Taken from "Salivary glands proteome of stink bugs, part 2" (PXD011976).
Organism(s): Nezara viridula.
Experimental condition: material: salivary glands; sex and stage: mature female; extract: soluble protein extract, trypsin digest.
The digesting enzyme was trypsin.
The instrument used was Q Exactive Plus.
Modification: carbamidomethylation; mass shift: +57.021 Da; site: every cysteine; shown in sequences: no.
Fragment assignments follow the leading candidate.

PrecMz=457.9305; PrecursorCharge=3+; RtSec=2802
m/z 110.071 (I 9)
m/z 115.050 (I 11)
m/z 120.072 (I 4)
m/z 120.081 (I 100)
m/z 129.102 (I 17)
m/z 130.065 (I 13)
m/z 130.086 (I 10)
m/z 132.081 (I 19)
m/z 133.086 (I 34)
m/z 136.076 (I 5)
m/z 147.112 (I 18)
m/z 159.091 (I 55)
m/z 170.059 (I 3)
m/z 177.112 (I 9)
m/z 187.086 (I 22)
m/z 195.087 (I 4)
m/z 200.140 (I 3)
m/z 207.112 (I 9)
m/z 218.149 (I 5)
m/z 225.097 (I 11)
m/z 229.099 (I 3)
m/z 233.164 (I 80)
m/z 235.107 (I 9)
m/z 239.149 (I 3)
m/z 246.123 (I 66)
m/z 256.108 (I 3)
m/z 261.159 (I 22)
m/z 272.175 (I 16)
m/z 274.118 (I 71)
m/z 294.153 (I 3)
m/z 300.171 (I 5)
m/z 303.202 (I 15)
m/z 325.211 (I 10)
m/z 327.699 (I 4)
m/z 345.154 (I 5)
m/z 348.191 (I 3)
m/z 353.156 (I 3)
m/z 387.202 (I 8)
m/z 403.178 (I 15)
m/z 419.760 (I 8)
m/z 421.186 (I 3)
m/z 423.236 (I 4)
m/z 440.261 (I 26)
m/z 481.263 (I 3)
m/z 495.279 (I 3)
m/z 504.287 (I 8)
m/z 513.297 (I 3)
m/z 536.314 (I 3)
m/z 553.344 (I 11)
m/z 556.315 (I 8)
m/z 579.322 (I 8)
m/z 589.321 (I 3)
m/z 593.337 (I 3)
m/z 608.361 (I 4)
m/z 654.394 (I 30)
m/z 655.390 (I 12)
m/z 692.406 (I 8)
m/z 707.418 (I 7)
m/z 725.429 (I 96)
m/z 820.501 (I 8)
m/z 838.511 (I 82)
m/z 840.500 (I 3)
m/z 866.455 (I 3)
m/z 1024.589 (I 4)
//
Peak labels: 147.112 = y1, 303.202 = y3, 440.261 = y4, 553.344 = y5, 654.394 = y6, 327.699 = y6²⁺, 725.429 = y7, 838.511 = y8, 419.760 = y8²⁺, 1024.589 = y9, 556.315 = y10²⁺, 261.159 = b2, 348.191 = b3, 129.102 = y1-H2O, 130.086 = y1-NH3, 423.236 = y4-NH3, 536.314 = y5-NH3, 707.418 = y7-H2O, 820.501 = y8-H2O, 504.287 = y9-NH3²⁺, 233.164 = a2, 195.087 = HG internal, 207.112 = FS-CO internal, 235.107 = FS internal, 246.123 = SW-CO internal, 256.108 = SW-H2O internal, 272.175 = WL-CO internal, 274.118 = SW internal, 294.153 = HGV internal, 300.171 = WL internal, 387.202 = SWL internal, 403.178 = FSW-H2O internal, 421.186 = FSW internal, 110.071 = immonium H, 120.081 = immonium F, 159.091 = immonium W
Rank 1: IFSWLATLHGVK - near certain
Precursor error: -1.0 ppm | Share of listed intensity explained: 80% | Bond coverage: 9 of 11 | Neutral mass: 1370.770 Da | Order not shown by the fragments: I1-F2, G10-V11